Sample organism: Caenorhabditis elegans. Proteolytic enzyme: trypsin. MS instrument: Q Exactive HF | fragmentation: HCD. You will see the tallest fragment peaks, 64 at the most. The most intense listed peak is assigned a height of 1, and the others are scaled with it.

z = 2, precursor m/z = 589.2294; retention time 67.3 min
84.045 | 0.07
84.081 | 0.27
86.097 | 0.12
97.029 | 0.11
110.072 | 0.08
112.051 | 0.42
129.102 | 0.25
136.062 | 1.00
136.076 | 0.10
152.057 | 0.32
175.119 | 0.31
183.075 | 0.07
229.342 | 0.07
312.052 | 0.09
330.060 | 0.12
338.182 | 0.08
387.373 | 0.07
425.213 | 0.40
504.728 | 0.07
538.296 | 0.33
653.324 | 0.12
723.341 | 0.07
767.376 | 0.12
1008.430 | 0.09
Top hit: AGS[Phospho]DNDLSYR
Estimated confidence: 0.99
Chemical formula: C44H69N14O22P; Calculated monoisotopic mass: 1176.4448 Da; Precursor error: -0.5 ppm; Explained intensity: 37%; Backbone bonds with an ion: 6 of 9; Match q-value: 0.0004; Protein's organism: Caenorhabditis elegans
Interpreted peaks: 175.12 = y1 | 338.18 = y2 | 425.21 = y3 | 538.30 = y4 | 653.32 = y5 | 767.38 = y6 | 1008.43 = y9-H3PO4 | 504.73 = y9-H3PO4++ | 86.10 = immonium L/I | 136.08 = immonium Y